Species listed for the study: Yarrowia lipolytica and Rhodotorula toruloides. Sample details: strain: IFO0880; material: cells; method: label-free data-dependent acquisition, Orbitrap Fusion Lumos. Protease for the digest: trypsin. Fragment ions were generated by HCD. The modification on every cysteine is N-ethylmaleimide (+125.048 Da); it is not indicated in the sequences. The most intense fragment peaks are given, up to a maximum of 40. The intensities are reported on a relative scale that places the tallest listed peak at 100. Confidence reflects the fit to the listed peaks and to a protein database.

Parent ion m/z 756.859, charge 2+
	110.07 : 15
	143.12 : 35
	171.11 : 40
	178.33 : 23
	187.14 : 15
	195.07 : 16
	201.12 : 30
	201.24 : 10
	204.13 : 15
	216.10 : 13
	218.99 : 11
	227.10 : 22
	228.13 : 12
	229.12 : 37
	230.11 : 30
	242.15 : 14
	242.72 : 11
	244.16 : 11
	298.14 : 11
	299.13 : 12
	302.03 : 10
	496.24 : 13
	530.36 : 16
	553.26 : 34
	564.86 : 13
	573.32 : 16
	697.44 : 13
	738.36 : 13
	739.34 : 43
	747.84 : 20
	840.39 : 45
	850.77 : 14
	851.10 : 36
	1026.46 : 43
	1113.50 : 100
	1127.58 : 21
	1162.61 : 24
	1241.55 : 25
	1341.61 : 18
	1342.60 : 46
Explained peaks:
mz,ion
204.13,y2
496.24,y4
553.26,y5
739.34,y6
840.39,y7
1026.46,y8
1113.50,y9
1241.55,y10
1342.60,y11
171.11,b2
143.12,a2
244.16,a3
747.84,precursor-H2O²⁺
201.12,internal VT
216.10,internal QS
230.11,internal TQ
Proposed peptides:
#1 AVTQSWTWGYEGK | 0.99
Mods: none; Chemical formula: C70H97N17O21; Calculated mass: 1511.7045 Da; Bond coverage: 9 of 12; Neutral mass: 1511.703 Da; Order not shown by the fragments: A1-V2, Y10-E11, G12-K13